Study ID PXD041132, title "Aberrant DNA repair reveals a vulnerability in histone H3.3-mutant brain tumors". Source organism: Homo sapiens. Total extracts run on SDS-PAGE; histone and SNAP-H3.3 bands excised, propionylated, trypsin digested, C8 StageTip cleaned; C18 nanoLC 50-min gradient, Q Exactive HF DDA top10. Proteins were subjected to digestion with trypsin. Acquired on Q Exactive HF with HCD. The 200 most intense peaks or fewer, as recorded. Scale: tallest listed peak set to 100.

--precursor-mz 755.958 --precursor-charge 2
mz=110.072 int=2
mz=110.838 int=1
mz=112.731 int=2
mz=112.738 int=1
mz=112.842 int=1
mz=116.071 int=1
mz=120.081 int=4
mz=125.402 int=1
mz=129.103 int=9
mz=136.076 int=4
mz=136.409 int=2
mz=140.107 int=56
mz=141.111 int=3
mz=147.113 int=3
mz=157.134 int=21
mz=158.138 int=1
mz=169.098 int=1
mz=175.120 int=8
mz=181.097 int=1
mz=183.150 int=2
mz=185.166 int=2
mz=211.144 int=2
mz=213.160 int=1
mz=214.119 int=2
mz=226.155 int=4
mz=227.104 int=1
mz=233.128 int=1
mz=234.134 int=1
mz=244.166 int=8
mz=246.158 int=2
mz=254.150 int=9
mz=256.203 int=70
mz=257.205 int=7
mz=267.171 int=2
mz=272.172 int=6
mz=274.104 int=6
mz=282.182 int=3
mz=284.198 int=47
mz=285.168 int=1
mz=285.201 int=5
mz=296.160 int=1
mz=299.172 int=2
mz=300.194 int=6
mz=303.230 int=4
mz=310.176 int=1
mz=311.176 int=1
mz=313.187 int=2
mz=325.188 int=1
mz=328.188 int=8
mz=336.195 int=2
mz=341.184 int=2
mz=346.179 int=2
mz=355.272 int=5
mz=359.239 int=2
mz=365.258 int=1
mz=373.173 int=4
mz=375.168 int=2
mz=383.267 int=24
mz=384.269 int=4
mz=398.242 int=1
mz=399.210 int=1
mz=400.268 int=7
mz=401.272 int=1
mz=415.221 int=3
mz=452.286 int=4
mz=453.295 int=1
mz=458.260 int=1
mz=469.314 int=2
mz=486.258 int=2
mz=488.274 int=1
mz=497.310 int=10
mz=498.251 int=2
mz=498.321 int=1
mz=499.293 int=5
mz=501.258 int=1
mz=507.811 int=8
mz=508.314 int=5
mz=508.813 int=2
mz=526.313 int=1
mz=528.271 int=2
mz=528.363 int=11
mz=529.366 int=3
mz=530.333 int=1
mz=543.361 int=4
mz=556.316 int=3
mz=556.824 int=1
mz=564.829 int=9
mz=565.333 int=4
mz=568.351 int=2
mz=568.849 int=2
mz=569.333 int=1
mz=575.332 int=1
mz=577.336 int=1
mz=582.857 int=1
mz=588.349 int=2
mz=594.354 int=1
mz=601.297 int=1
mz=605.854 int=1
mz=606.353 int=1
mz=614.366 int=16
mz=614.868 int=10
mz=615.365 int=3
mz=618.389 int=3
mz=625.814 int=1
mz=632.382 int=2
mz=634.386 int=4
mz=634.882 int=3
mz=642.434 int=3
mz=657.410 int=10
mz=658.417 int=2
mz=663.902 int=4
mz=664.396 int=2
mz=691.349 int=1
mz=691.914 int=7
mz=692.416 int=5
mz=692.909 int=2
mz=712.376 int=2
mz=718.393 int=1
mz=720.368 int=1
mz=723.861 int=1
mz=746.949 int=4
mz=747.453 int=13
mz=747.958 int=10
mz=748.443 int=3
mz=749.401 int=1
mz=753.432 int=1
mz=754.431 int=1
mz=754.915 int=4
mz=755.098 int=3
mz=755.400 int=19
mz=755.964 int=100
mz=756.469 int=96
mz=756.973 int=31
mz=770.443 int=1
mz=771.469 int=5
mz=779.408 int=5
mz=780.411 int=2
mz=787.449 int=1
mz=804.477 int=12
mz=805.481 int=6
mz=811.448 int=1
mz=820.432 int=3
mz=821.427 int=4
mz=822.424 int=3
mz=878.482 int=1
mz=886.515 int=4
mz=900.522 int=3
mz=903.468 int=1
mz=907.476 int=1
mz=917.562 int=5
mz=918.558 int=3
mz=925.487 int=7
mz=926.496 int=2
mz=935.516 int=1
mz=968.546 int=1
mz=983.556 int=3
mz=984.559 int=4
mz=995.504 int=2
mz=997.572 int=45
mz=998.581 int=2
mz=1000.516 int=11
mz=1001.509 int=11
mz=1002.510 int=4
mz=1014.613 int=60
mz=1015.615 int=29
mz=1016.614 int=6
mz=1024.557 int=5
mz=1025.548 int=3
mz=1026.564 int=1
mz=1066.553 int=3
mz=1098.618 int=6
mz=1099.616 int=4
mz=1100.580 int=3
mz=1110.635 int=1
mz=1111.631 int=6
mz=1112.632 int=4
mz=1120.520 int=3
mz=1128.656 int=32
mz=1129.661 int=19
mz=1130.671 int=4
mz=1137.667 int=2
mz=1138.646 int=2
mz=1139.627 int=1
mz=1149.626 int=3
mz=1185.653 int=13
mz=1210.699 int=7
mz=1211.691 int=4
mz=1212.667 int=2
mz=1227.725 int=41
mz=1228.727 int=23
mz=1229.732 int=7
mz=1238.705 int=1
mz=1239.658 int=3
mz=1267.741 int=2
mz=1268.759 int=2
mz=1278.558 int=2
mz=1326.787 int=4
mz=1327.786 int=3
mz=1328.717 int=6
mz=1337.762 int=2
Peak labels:
y1: 147.113
y2: 244.166
y3: 400.268
y4: 528.363
y5: 657.410
y6: 804.477
y7: 917.562
y8: 1014.613
y8^2: 507.811
y9: 1128.656
y9^2: 564.829
y10: 1227.725
y10^2: 614.366
y11: 1326.787
y11^2: 663.902
b2: 284.198
b3: 383.267
b4: 497.310
b8: 983.556
b10^2: 634.386
y1-H2O: 129.103
y2-H2O: 226.155
y6-NH3: 787.449
y8-NH3^2: 499.293
y9-H2O: 1110.635
y9-NH3: 1111.631
y9-NH3^2: 556.316
y10-NH3: 1210.699
y10-NH3^2: 605.854
b2-NH3: 267.171
b3-H2O: 365.258
b5-NH3: 577.336
a1: 157.134
a2: 256.203
a3: 355.272
a4: 469.314
parent-H2O^2: 746.949
parent-NH3^2: 747.453
parent^2: 755.964
PL-CO internal: 183.150
PL internal: 211.144
VN internal: 214.119
VVN internal: 313.187
NPL internal: 325.188
F immonium: 120.081
a1 isotope: 158.138
a2 isotope: 257.205
b2 isotope: 285.201
b3 isotope: 384.269
y3 isotope: 401.272
y8^2 isotope: 508.314
y8^2 2nd isotope: 508.813
y4 isotope: 529.366
y9^2 isotope: 565.333
y10-NH3^2 isotope: 606.353
y10^2 isotope: 614.868
y10^2 2nd isotope: 615.365
b10^2 isotope: 634.882
y5 isotope: 658.417
parent-NH3^2 isotope: 747.958
parent^2 isotope: 756.469
parent^2 2nd isotope: 756.973
y6 isotope: 805.481
y7 isotope: 918.558
y8 isotope: 1015.615
y8 2nd isotope: 1016.614
y9-NH3 isotope: 1112.632
y9 isotope: 1129.661
y9 2nd isotope: 1130.671
y10 isotope: 1228.727
y10 2nd isotope: 1229.732
y11 isotope: 1327.786
Peptide: K[Propionyl]VVNPLFEKRPK
How sure: 0.90
Mods: propionylation on K1
Theoretical neutral mass: 1509.9031 Da
Cleavages seen: 11 of 11
Source protein: Large ribosomal subunit protein eL8 (RPL7A, P62424)
Protein positions: 26-37
Organism: Homo sapiens
Observed mass: 1509.901 Da
Order not fixed by the main ion series: none